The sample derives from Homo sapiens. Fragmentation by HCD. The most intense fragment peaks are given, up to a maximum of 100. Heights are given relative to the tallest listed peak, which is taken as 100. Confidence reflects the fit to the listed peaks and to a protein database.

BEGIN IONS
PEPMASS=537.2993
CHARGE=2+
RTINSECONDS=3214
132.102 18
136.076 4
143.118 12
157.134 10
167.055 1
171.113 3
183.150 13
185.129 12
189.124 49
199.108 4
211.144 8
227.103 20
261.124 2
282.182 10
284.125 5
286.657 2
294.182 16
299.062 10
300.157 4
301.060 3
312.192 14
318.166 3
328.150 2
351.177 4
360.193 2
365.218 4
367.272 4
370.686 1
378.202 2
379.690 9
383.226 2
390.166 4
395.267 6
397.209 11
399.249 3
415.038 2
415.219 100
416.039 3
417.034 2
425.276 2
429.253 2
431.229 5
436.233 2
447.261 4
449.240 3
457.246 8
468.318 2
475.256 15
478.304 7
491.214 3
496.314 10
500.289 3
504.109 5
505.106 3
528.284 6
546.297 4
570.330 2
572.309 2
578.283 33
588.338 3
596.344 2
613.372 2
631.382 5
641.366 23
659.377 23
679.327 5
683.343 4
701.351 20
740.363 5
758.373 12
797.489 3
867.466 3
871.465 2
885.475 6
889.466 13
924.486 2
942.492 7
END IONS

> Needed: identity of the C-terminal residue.
Leucine or isoleucine, symbol L/I.

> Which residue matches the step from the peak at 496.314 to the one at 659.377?
Gap of 163.063 observed, consistent with residue mass 163.063 for tyrosine (Y).

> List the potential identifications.
1) LAPITYPQ(deam)GL: 99%

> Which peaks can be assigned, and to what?
132.10	y1
136.08	imm Y
157.13	a2
171.11	y2-H2O
183.15	int(PI-CO)
185.13	b2
189.12	y2
199.11	int(PQ(deam)-CO)
211.14	int(PI)
227.10	int(PQ(deam))
261.12	int(YP)
282.18	b3
284.13	int(PQ(deam)G)
294.18	int(PIT-H2O)
300.16	y3-H2O
312.19	int(PIT)
318.17	y3
360.19	int(ITY-H2O)
367.27	a4
378.20	int(ITY)
383.23	int(APIT)
390.17	int(YPQ(deam))
395.27	b4
397.21	y4-H2O
415.22	y4
468.32	a5
475.26	int(PITY)
478.30	b5-H2O
491.21	int(TYPQ(deam))
496.31	b5
572.31	int(PITYP)
578.28	y5
631.38	a6
641.37	b6-H2O
659.38	b6
679.33	y6
701.35	int(PITYPQ(deam))
867.47	b8-H2O
871.47	y8-H2O
885.48	b8
889.47	y8
924.49	b9-H2O
942.49	b9